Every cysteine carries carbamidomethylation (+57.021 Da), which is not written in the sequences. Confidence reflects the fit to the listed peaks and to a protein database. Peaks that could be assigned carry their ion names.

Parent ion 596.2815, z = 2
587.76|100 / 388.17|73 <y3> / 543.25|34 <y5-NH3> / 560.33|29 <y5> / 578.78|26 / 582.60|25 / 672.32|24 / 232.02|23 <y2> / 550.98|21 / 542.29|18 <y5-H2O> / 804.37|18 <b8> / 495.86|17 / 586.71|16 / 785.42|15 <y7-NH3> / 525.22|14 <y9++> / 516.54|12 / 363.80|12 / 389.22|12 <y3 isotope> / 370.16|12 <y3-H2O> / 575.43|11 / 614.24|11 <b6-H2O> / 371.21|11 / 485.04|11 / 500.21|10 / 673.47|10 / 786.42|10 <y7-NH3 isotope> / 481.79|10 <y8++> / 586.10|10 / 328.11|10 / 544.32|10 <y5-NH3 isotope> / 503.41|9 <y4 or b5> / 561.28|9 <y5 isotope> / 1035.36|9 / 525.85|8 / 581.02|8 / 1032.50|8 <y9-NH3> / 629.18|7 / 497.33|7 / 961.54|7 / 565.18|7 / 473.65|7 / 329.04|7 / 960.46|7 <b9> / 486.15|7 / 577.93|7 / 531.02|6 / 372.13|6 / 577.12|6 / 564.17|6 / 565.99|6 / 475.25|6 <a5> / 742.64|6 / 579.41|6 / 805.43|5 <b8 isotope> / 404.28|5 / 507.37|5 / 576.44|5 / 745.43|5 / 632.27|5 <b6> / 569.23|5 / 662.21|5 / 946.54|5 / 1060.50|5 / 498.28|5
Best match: AASCLEGDRGR, very high
Calculated monoisotopic mass: 1190.5462 Da
Error: +1.9 ppm
Backbone bonds with an ion: 5 of 10
Source protein: 6-phosphogluconolactonase (Pgls, Q9CQ60)
Order taken from the database: C4-E6, G7-D8, G10-R11

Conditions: This sample is of Mus musculus origin. Sample details: strain: 4T1; material: extracellular vesicles; treatment: vehicle (cremophor); time: 72 h; medium: EV-depleted medium with 5% FBS. The peptides were measured on LTQ Orbitrap Elite. The fragment scans are low resolution (about ±0.5 m/z).